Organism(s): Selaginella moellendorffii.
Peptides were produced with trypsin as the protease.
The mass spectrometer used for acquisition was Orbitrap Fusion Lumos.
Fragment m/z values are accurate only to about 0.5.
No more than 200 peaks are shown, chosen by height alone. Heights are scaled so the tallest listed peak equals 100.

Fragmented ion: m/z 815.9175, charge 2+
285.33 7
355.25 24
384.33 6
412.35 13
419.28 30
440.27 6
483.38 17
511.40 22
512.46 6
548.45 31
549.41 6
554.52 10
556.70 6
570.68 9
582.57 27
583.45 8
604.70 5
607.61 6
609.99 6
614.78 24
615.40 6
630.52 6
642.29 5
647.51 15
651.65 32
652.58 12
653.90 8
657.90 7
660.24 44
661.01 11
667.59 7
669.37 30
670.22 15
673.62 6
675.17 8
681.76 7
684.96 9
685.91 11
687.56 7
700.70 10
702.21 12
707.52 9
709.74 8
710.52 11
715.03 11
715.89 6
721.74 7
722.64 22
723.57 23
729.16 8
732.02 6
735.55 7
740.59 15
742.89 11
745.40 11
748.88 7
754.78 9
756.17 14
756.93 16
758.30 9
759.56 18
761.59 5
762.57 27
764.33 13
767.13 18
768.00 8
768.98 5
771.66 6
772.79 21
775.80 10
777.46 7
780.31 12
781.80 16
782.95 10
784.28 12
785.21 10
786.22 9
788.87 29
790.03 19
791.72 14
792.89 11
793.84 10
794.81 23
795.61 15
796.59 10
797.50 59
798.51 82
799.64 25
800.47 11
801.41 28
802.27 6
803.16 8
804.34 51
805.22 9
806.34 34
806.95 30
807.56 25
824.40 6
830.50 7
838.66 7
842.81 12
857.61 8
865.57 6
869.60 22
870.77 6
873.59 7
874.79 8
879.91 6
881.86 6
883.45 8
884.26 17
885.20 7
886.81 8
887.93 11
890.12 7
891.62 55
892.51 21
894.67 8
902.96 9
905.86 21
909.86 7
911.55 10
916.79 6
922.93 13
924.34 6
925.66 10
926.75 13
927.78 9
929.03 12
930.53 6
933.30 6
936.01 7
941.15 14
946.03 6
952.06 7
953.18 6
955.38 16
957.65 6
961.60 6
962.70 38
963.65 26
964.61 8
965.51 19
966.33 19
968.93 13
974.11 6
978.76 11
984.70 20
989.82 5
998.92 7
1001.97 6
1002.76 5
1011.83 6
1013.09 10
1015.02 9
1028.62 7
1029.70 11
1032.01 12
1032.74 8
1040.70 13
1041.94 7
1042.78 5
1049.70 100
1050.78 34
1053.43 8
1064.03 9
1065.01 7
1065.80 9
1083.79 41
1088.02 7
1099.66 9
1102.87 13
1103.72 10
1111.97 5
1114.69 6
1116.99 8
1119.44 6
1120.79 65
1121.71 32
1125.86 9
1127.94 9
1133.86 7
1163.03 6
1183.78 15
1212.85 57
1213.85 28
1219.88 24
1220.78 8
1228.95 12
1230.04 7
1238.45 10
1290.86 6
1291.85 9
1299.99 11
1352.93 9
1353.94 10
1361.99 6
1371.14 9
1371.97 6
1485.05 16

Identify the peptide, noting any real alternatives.
GIVAAVASAEDVESANK (confidence 0.99)

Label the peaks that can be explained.
y4 (419.28), y5 +E (548.45), y6 +V (647.51), y7 +D (762.57), y8 +E (891.62), y9 +A (962.70), y10 +S (1049.70), y11 +A (1120.79), y12 +V (1219.88), y13 +A (1290.86), b5 (412.35), b7 +VA (582.57), b9 +SA (740.59), b10 +E (869.60), b11 +D (984.70), b12 +V (1083.79), b13 +E (1212.85), y6-NH3 (630.52), y8-H2O (873.59), y10-NH3 (1032.74), b8-H2O (651.65), b9-H2O (722.64), b12-H2O (1065.80), a7 (554.52), prec-H2O++ (806.95), y5 isotope (549.41), b7 isotope (583.45), b8-H2O isotope (652.58), b10 isotope (870.77), y8 isotope (892.51), y9 isotope (963.65), y10 isotope (1050.78), y11 isotope (1121.71), b13 isotope (1213.85), y12 isotope (1220.78)

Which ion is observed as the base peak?
m/z 1049.70 is labelled y10, which refers to the last 10 residues (SAEDVESANK), charge 1+.

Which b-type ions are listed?
b5, b7, b9, b10, b11, b12 and b13.